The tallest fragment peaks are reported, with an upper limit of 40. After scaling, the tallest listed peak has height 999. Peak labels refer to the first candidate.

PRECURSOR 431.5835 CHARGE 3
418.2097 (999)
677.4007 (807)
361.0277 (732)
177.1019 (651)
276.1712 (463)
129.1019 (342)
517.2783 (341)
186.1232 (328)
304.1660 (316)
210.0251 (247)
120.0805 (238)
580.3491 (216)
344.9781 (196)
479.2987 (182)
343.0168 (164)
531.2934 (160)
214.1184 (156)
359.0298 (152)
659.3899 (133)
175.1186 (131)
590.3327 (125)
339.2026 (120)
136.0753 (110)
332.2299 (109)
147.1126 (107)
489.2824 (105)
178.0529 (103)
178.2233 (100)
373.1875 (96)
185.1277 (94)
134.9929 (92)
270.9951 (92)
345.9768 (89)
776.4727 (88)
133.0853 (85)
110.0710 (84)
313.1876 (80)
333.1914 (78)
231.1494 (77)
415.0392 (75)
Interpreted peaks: y1 at 147.1126; y3 at 332.2299; y4 at 479.2987; y5 at 580.3491; y6 at 677.4007; y6^2+ at 339.2026; y7 at 776.4727; b2 at 304.1660; b3 at 418.2097; b4 at 517.2783; y1-H2O at 129.1019; y6-H2O at 659.3899; a1 at 177.1019; a2 at 276.1712; a4 at 489.2824; internal GK at 186.1232; internal VN at 214.1184; internal VNV at 313.1876; internal FGK at 333.1914; internal PTFGK at 531.2934; imm(F) at 120.0805
Best match: (+57.02)-FVNVVPTFGKK - leaning
Neutral mass: 1291.729 Da

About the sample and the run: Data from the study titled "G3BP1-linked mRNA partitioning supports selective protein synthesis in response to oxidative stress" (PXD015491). Derived from Homo sapiens. Sample conditions: strain: PC-3; material: cells; extract: streptavidin pull-down of APEX-biotinylated proteins; silac mix: light empty-vector APEX control and heavy APEX-G3BP1. Protease: trypsin. Which instrument and fragmentation? Orbitrap Fusion Lumos and HCD.